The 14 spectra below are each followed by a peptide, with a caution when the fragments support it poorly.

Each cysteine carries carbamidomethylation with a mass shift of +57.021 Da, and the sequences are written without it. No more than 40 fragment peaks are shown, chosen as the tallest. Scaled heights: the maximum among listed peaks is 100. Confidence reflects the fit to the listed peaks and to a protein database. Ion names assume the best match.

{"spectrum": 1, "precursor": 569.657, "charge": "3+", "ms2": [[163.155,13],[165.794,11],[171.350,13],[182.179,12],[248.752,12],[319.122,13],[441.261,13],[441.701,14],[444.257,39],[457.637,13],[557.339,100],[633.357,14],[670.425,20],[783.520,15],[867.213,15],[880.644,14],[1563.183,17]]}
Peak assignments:
444.26	y4
557.34	y5
670.43	y6
783.52	y7
Sequence: ARQDDGPLALILAPTR
Certainty: probable
Protein: DEAD-box ATP-dependent RNA helicase rde-12 (rde-12, P90897); Order not fixed by the main ion series: A1-A9, A13-R16

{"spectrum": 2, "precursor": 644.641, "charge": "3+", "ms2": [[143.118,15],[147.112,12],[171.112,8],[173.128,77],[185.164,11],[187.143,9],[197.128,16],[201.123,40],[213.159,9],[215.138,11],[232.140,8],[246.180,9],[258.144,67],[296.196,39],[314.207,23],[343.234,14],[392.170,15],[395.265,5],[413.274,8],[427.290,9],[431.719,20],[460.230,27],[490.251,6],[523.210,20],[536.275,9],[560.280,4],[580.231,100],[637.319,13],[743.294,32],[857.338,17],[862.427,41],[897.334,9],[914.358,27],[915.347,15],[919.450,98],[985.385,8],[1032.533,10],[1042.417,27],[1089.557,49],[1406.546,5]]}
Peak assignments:
187.14	a2
197.13	b2-H2O
215.14	b2
232.14	y2
296.20	b3-H2O
314.21	b3
392.17	y3
413.27	internal TVLV
427.29	b4
523.21	y4
580.23	y5
743.29	y6
857.34	y7
897.33	y8-NH3
914.36	y8
1042.42	y10
1406.55	y14
Sequence: ITVLVGGSYGAGNYGMCGR
Certainty: confident
Protein: Probable methylcrotonoyl-CoA carboxylase beta chain, mitochondrial (mccc-2, P34385); Order not fixed by the main ion series: I1-T2, G6-Y9, G10-A11, G18-R19

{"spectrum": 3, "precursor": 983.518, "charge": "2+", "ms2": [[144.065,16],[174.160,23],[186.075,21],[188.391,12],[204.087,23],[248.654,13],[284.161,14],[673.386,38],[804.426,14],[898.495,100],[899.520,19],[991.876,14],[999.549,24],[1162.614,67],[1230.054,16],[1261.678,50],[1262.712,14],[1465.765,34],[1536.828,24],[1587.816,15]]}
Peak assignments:
284.16	b3-H2O
673.39	y6
804.43	b8
898.50	y8
999.55	y9
1162.61	y10
1261.68	y11
1465.77	y13
1536.83	y14
Sequence: TTVQAGFVYTPQPTQTVK
Certainty: probable
Protein: Protein transport protein sec16 (sec-16a.2, H2KZQ8); Order not fixed by the main ion series: T1-Q4, G6-F7, P11-Q12, P13-K18

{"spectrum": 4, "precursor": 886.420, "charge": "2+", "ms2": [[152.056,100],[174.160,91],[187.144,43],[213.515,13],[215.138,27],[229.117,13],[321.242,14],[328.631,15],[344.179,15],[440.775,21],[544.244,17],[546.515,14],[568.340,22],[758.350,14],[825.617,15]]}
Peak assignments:
187.14	a2
215.14	b2
344.18	b3
544.24	y4
758.35	y6
Sequence: TLEELDAELDVYM[+15.9949]SK
Certainty: probable
Protein: Chromatin target of PRMT1 protein C-terminal domain-containing protein (aly-1, Q17561); Order not fixed by the main ion series: T1-L2, E4-L9, D10-V11, Y12-K15

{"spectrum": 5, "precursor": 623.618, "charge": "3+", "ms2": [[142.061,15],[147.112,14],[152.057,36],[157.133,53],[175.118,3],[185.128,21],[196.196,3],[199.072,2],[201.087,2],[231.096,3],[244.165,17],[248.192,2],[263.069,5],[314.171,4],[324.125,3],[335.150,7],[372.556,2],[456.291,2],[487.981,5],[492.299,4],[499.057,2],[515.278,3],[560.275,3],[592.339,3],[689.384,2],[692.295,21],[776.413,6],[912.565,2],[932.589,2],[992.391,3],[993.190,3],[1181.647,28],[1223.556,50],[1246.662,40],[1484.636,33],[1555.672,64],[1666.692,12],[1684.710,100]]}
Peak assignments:
157.13	a2
175.12	y1
185.13	b2
201.09	internal EA
314.17	b3
335.15	y2
692.30	y11(2+)
1223.56	y10
1484.64	y12
1555.67	y13
1666.69	y14-H2O
1684.71	y14
Sequence: ALEATCPSRFNASECR
Certainty: probable
Protein: Cytosolic carboxypeptidase 1 (ccpp-1, O76373); Order not fixed by the main ion series: A1-L2, P7-E14

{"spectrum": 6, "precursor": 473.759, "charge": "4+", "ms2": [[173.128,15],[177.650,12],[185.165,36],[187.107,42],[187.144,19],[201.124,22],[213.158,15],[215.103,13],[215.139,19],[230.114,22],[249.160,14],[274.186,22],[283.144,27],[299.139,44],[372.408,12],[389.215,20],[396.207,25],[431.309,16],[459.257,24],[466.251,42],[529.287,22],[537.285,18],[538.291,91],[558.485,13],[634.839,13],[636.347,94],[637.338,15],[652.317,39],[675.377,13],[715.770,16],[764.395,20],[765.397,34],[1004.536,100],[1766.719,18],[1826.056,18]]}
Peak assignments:
185.17	a2
213.16	b2
431.31	y3
459.26	y7(2+)
529.29	y9-H2O(2+)
538.29	y9(2+)
675.38	y5
1004.54	y8
Sequence: VLTQFDIASLEEDRKK
Certainty: probable
Protein: Medium-chain acyl-CoA ligase ACSF2, mitochondrial (acs-1, Q9UAV8); Order not fixed by the main ion series: V1-L2, T3-I7, L10-E11, E12-D13, R14-K16

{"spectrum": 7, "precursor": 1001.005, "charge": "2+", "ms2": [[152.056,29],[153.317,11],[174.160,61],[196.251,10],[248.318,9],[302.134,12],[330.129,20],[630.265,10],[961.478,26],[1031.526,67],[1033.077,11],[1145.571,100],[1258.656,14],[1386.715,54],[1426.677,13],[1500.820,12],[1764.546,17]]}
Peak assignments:
302.13	b3
330.13	internal AEE
1031.53	y9
1145.57	y10
1258.66	y11
1386.72	y13
Sequence: TAEEALGAINPTESDELLK
Certainty: probable
Protein: rRNA biogenesis protein RRP5 (let-716, Q18038); Order not fixed by the main ion series: T1-E3, E4-L6, G7-A8, P11-K19

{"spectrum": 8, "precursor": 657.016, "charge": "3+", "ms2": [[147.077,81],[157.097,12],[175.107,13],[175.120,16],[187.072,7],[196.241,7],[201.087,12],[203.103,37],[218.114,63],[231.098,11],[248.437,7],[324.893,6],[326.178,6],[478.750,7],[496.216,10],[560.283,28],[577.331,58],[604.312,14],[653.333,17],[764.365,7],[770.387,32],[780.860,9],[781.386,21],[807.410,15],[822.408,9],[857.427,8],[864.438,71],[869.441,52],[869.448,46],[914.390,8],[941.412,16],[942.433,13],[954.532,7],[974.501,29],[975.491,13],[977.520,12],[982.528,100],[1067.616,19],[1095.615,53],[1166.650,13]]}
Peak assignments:
175.12	y1
577.33	y5
604.31	b5-NH3
807.41	y7
864.44	y8
974.50	b9-H2O
975.49	b9-NH3
977.52	y9
Sequence: QLIEHIGSNLGTESTTIR
Certainty: probable
Protein: TruB_N domain-containing protein (CELE_Y43B11AR.3, Q9N3X3); Order not fixed by the main ion series: Q1-N9, T12-E13, S14-I17

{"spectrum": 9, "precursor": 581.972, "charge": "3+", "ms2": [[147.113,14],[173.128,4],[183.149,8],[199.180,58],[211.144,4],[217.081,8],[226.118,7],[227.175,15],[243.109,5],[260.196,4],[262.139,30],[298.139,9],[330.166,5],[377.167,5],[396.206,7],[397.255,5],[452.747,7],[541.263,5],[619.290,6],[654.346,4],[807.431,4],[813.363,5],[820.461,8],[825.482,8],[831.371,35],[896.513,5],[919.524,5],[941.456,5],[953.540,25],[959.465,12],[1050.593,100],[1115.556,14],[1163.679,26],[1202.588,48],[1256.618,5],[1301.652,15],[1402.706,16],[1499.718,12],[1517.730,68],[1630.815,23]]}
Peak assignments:
147.11	y1
199.18	a2
217.08	internal DT
227.18	b2
262.14	y2
330.17	internal LDT
377.17	y3
619.29	y5
813.36	y7-H2O
831.37	y7
896.51	b9-NH3
941.46	y8-H2O
959.47	y8
1115.56	y10
1202.59	y11
1301.65	y12
1402.71	y13
1499.72	y14-H2O
1517.73	y14
1630.82	y15
Sequence: LLDTVSGVKPDELDDK
Certainty: confident
Protein: Nuclear anchorage protein 1 (anc-1, Q9N4M4); Order not fixed by the main ion series: G7-V8, P10-D11, E12-L13

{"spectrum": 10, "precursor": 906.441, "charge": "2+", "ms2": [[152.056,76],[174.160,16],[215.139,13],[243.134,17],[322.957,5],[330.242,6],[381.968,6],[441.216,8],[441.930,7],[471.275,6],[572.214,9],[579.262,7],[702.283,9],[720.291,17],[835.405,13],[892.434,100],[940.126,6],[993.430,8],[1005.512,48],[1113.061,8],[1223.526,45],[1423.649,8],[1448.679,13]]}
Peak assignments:
835.41	y7
892.43	y8
1005.51	y9
1448.68	y13
Sequence: VYTSNNQLGGPEVMFR
Certainty: probable
Protein: Acetyl-CoA carboxylase (pod-2, H2L0M0); Order not fixed by the main ion series: V1-T3, S4-Q7, G10-R16

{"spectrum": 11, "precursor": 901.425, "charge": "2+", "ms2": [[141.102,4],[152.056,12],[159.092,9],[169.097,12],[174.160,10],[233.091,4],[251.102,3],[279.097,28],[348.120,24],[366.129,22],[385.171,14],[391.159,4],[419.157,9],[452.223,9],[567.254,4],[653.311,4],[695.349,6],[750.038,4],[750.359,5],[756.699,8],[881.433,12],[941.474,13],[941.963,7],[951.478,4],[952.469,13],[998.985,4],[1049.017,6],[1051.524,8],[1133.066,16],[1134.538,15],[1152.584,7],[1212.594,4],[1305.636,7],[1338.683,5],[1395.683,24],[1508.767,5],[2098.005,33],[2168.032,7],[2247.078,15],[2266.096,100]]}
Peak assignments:
233.09	b2-H2O
251.10	b2
348.12	b3-H2O
366.13	b3
1134.54	b10
Sequence: YSDGDLQKNLMEFNK
Certainty: possible

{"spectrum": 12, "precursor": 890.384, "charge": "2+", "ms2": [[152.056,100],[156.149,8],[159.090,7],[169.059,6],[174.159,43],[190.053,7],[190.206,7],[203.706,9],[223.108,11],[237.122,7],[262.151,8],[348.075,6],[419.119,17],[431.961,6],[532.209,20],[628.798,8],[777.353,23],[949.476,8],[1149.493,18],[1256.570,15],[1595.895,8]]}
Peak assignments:
190.05	b1
419.12	b3
532.21	b4
1149.49	y10
Sequence: [+42.0106]-M[+15.9949]DNLVDIDEDGTQEK
Certainty: probable
Protein: Mediator of RNA polymerase II transcription subunit 18 (mdt-18, Q966M5); Order not fixed by the main ion series: D2-N3, D6-K15

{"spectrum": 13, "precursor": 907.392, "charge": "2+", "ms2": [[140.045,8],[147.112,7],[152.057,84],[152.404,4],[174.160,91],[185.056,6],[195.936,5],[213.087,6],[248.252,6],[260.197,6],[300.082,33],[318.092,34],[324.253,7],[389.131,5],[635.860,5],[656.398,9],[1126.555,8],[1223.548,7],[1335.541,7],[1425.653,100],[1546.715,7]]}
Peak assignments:
147.11	y1
185.06	b2-H2O
213.09	internal PD
260.20	y2
300.08	b3-H2O
318.09	b3
389.13	b4
1126.56	y9
1425.65	y12
Sequence: DSDAPDSDQEFEAFIK
Certainty: probable
Protein: Protein let-418 (let-418, G5EBZ4); Order not fixed by the main ion series: D1-D3, P5-S7, D8-F14

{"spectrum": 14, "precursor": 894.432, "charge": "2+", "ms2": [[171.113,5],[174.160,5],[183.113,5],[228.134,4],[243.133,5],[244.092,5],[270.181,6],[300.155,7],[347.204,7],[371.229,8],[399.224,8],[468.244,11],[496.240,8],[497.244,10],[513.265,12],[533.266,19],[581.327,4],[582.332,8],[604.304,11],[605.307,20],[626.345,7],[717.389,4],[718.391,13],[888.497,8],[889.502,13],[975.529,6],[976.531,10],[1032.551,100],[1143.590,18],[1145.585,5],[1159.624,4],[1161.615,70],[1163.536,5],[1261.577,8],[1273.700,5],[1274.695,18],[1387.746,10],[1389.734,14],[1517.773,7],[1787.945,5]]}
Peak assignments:
243.13	b2
300.16	b3
371.23	y3-H2O
399.22	b4
626.35	b6
1261.58	y11
Sequence: LEGVQVEDLEDDGIEK
Certainty: probable
Protein: Uncharacterized protein ZK632.12 (ZK632.12, P34657); Order not fixed by the main ion series: L1-E2, E7-K16

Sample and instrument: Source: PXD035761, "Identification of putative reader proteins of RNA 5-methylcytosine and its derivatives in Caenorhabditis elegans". The material is from Caenorhabditis elegans. Proteolysis was carried out with trypsin. Spectra from Q Exactive. Note that fragments of known charge are reported as if singly charged.